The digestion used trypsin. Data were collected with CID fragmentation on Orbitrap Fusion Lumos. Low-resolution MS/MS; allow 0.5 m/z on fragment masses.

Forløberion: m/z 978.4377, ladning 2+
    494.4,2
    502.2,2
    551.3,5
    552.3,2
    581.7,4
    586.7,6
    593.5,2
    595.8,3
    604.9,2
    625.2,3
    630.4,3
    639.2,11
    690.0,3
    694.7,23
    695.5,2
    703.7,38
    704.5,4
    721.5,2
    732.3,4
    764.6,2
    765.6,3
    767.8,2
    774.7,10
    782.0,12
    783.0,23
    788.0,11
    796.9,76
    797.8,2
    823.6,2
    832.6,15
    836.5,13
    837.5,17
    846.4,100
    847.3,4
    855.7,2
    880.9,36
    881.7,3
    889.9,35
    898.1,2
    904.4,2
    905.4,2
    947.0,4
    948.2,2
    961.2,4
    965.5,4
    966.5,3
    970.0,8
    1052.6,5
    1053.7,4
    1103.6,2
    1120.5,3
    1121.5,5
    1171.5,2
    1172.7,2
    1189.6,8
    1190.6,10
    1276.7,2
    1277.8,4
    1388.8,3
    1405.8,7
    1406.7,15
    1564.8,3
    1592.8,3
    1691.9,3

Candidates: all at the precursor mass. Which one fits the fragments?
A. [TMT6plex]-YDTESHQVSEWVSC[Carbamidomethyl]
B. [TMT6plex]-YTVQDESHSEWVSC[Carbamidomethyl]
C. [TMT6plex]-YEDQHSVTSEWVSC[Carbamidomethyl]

Answer: B
Matches among the b and y ions: 9 for A, 18 for B and 10 for C.

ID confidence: 99%
Fragment ions:
b2	494.4
y4	551.3
y4 13C	552.3
b9(2+)	639.2
b10(2+)	703.7
b4	721.5
b5	836.5
y7	904.4
b6	965.5
b6 13C	966.5
b7	1052.6
b7 13C	1053.7
y9	1120.5
b8-17	1172.7
b8	1189.6
b9	1276.7
b10-17	1388.8
b10	1405.8